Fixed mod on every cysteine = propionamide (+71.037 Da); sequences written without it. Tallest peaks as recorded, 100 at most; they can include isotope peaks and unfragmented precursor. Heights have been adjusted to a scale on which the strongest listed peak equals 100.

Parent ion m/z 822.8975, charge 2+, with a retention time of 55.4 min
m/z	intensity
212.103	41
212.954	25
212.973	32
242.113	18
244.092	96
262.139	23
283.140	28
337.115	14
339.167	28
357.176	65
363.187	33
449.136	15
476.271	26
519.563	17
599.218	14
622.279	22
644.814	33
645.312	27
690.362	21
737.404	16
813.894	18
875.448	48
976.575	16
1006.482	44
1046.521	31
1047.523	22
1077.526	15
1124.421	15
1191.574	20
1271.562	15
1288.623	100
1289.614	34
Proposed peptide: QDLPNAMNAAE[Methyl]ITDK
Probability: 85%
PTMs: methylation on E11
Elemental formula: C68H113N19O26S
Calculated monoisotopic mass: 1643.7825 Da
Intensity explained: 71%
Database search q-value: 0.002
Order taken from the database: Q1-D2, N8-A9, A10-E11, D14-K15
Annotation: 212.103 -> internal PN, 244.092 -> b2, 262.139 -> y2, 283.140 -> internal PNA, 339.167 -> b3-H2O, 357.176 -> b3, 363.187 -> y3, 476.271 -> y4, 622.279 -> b6-NH3, 644.814 -> y12(2+), 645.312 -> y12(2+) iso1, 690.362 -> y6, 813.894 -> precursor-H2O(2+), 875.448 -> y8, 1006.482 -> y9, 1077.526 -> y10, 1191.574 -> y11, 1288.623 -> y12

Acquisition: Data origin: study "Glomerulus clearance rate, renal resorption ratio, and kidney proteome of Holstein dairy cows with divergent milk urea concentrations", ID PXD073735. Source species: Bos taurus. Protein digestion was performed with trypsin. Spectrometer: Q Exactive HF.